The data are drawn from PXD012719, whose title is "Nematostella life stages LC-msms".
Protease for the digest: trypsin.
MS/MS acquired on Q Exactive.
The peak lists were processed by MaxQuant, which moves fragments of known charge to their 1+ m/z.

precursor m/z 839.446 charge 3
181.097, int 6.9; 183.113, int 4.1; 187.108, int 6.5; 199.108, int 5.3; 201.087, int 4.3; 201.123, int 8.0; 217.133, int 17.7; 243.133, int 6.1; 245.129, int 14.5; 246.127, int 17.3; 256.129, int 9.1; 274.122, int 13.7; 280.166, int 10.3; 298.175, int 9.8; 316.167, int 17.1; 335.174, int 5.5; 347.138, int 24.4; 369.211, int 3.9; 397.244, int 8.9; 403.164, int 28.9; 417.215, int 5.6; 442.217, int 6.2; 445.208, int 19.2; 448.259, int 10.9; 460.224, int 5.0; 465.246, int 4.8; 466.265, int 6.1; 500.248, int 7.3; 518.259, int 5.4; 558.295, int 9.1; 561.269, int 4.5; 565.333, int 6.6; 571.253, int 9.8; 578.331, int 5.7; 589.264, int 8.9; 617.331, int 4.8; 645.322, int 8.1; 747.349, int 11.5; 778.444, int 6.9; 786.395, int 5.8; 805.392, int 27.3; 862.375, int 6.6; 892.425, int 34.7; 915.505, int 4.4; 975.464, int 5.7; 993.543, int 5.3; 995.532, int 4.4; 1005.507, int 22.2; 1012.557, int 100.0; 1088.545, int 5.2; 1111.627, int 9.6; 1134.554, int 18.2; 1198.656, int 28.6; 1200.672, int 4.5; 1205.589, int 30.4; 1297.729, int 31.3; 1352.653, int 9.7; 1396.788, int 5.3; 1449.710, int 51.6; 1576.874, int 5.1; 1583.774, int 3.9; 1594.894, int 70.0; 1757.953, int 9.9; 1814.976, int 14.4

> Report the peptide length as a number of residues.
Its length is 23 residues.

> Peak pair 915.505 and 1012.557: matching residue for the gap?
Observed 97.052, residue mass 97.053, matched to proline (P).

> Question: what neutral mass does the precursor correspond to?
2515.316 Da, obtained as 3 × (m/z − 1.00728).

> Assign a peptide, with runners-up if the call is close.
SVC[+57.0215]LEIGYPTVVSVPHSIINGFK (99%)

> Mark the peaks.
| m/z | ion |
|---|---|
| 1012.557 | y9 |
| 1594.894 | y15 |
| 1297.729 | y12 |
| 403.164 | internal C[+57.0215]LE |
| 1198.656 | y11 |
| 347.138 | b3 |
| 246.127 | internal C[+57.0215]L-CO |
| 1814.976 | y17 |
| 274.122 | internal C[+57.0215]L |
| 280.166 | internal PTV-H2O |
| 1757.953 | y16 |
| 571.253 | b5-H2O |
| 298.175 | internal PTV |
| 1111.627 | y10 |
| 397.244 | internal PTVV |
| 589.264 | b5 |
| 201.123 | internal TV |
| 181.097 | internal PT-H2O |
| 778.444 | y7 |
| 187.108 | b2 |
| 243.133 | internal LE |
| 578.331 | y5 |
| 199.108 | internal PT |
| 1396.788 | y13 |
| 1576.874 | y15-H2O |
| 460.224 | b4 |
| 465.246 | y4 |
| 561.269 | a5 |
| 915.505 | y8 |
| 995.532 | y9-NH3 |
| 183.113 | internal TV-H2O |

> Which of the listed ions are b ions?
b2, b3, b4 and b5.

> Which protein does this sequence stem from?
60S acidic ribosomal protein P0 (NEMVEDRAFT_v1g237425, A7SQ36), residues 224 to 246.